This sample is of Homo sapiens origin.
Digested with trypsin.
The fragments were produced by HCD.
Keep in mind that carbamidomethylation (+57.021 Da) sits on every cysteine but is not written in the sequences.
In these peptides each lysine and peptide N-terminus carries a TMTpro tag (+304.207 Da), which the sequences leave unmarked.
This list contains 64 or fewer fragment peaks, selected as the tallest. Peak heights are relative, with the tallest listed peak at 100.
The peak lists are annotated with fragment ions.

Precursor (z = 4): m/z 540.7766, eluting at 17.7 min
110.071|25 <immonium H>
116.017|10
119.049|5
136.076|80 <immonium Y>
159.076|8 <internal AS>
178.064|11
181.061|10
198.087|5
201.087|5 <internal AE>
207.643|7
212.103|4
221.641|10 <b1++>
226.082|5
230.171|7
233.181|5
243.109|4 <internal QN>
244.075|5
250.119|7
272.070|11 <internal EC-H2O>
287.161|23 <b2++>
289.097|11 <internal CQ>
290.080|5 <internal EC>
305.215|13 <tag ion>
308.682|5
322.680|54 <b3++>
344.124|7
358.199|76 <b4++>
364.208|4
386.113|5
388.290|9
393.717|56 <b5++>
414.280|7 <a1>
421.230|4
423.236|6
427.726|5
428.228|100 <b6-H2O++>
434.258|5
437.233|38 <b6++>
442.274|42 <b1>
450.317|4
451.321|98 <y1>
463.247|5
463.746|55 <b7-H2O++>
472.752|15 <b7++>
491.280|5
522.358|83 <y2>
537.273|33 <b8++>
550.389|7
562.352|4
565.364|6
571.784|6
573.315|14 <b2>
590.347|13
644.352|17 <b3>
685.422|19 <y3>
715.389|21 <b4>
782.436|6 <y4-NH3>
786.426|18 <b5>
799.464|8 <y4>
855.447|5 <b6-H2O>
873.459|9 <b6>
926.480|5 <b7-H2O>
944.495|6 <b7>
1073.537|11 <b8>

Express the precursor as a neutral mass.
From (m/z − 1.00728) × 4 we get 2159.077 Da.

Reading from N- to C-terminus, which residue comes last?
K, lysine.

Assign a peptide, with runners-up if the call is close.
HMAAASAECQNYAK
Posterior probability: 0.99

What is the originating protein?
Ribosome-binding protein 1 (RRBP1, Q9P2E9), residues 1208 to 1221.

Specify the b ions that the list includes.
b1, b2, b3, b4, b5, b6, b7 and b8.

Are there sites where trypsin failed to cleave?
It has none.

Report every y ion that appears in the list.
y1, y2, y3 and y4.